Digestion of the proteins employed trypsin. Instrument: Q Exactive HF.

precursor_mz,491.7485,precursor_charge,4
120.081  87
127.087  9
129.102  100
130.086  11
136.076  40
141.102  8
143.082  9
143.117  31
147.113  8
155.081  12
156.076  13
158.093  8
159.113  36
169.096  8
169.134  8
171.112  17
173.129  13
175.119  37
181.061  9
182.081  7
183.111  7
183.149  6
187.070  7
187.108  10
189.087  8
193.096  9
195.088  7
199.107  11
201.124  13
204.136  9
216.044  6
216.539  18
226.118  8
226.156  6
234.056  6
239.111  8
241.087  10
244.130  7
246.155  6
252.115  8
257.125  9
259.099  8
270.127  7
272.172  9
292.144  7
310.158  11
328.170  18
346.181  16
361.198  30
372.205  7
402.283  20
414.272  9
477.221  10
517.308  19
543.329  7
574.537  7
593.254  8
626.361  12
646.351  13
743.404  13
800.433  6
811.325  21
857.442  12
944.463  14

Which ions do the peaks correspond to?
- 120.081: imm. F
- 175.119: y1
- 402.283: y3
- 517.308: y4
- 201.124: b2
- 646.351: y5
- 173.129: a2
- 743.404: y6
- 857.442: y8
- 158.093: y1-17
- 183.111: b2-18
- 372.205: y6^2+
- 800.433: y7

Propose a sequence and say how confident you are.
ISKASQFEESGGPEDKVR
Est. probability: 0.99